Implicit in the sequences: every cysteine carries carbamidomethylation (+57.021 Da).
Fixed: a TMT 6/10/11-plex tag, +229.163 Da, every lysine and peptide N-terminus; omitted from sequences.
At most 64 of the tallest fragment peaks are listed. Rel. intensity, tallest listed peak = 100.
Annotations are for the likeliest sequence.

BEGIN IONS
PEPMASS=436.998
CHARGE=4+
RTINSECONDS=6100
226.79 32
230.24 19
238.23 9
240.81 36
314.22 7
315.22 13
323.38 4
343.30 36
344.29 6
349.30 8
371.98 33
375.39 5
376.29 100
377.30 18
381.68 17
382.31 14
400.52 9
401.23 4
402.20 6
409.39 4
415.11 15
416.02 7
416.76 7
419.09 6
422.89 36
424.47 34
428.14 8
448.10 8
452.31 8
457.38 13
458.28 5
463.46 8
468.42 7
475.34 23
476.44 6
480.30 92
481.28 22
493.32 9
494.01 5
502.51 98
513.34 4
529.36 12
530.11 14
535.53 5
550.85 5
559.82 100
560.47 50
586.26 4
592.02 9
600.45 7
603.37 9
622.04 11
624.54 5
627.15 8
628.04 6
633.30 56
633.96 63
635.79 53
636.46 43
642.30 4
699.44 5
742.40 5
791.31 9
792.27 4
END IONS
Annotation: 559.82 y8++, 376.29 y1, 502.51 y7++, 480.30 b2, 633.30 y9++, 635.79 b9++, 343.30 b1, 240.81 b2++, 422.89 y9+++, 424.47 b9+++, 371.98 b4++, 475.34 y2, 481.28 b2 isotope, 377.30 y1 isotope, 381.68 b7+++, 457.38 y2-H2O or b10+++, 315.22 a1, 529.36 y3-NH3, 493.32 y7-H2O++, 603.37 y4, 238.23 y2++, 452.31 a2, 600.45 b8++, 476.44 y2 isotope, 742.40 b4
Best hit: IHFDERDGAVK 99%
PTMs: only the fixed ones
Elemental formula: C72[13C]8H127N19[15N]2O22
Theoretical neutral mass: 1743.9674 Da
Share of listed intensity explained: 66%
Bonds covered: 8 of 10
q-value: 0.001
Observed mass: 1743.963 Da
Cleavage: one end was not made by the enzyme
Order not fixed by the main ion series: E5-D7

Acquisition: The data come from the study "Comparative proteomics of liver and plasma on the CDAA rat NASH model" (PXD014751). Sample origin: Rattus norvegicus. Recorded for this sample: strain: Han Wistar (RjHan:WI); time: 12 weeks on diet; diet: CDAA and CSAA animals mixed in one TMT plex. The digestion used trypsin. Spectra were recorded on Orbitrap Fusion Lumos using CID fragmentation. Fragment m/z values are accurate only to about 0.5.